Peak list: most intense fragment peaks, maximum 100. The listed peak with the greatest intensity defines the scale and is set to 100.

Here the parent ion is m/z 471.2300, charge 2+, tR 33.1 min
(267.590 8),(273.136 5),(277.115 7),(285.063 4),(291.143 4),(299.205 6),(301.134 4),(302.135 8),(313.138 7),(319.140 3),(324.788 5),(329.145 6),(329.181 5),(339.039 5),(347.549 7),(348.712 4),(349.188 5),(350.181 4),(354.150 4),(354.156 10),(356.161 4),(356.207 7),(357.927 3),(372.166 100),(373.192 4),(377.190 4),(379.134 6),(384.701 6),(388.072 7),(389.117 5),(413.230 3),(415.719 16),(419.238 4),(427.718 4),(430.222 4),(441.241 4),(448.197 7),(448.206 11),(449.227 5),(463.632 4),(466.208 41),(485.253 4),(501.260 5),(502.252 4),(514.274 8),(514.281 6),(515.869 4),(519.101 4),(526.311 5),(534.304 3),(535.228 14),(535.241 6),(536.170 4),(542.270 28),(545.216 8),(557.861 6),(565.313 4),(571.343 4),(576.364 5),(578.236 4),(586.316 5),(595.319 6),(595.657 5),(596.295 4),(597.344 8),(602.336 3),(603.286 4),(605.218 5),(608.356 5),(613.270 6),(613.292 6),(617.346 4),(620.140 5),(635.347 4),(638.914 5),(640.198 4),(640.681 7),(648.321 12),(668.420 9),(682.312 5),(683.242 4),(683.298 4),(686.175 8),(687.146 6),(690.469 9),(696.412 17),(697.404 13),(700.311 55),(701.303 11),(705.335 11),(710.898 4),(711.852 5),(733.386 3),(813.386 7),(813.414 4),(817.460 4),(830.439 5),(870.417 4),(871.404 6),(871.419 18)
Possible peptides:
#1 AGISFHYF	confident
Elemental formula: C47H60N10O11
Calculated mass: 940.4443 Da
Backbone bonds with an ion: 6 of 7
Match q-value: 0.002
Source protein: Protein odr-4 homolog (Odr4, Q4PJX1)
Organism: Mus musculus
Measured neutral mass: 940.445 Da
Matched peaks: y2 at 329.145 | b4 at 329.181 | y3-H2O at 448.197 | y3 at 466.208 | y4 at 613.270 | y5 at 700.311 | y6 at 813.386 | y7 at 870.417

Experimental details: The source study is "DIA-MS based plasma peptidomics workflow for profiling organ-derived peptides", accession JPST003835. Sample organism: Mus musculus. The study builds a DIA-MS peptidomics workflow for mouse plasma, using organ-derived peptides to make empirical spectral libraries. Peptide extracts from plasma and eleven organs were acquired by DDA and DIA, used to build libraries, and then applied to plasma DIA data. Sample details: material: plasma; extract: endogenous peptide extract. The peptides under study were measured in the absence of a protease digestion step. The experiment used timsTOF HT as its mass spectrometer.